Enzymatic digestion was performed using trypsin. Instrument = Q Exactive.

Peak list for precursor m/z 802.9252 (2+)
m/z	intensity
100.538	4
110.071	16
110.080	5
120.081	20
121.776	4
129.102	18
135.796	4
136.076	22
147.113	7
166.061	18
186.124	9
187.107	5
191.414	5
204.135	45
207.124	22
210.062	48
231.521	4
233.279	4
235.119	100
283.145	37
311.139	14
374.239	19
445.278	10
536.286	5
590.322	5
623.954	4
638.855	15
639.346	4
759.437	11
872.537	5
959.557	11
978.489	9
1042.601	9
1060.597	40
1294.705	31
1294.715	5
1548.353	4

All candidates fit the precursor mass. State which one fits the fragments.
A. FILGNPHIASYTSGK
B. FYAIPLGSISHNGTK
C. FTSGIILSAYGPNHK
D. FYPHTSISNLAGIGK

D
Totals of matched b and y ions: 3 for A, 3 for B, 1 for C and 9 for D.

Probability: 0.99
Fragment annotation: Imm-H (110.07), Imm-F (120.08), y1-H2O (129.10), Imm-Y (136.08), y1 (147.11), y2-H2O (186.12), y2-NH3 (187.11), y2 (204.14), int(PH-CO) (207.12), int(PH) (235.12), a2 (283.15), b2 (311.14), y4 (374.24), y5 (445.28), int(PHTSI) (536.29), y13-H2O++ (638.86), y13-NH3++ (639.35), y8 (759.44), y10 (959.56), y11 (1060.60), y13 (1294.72)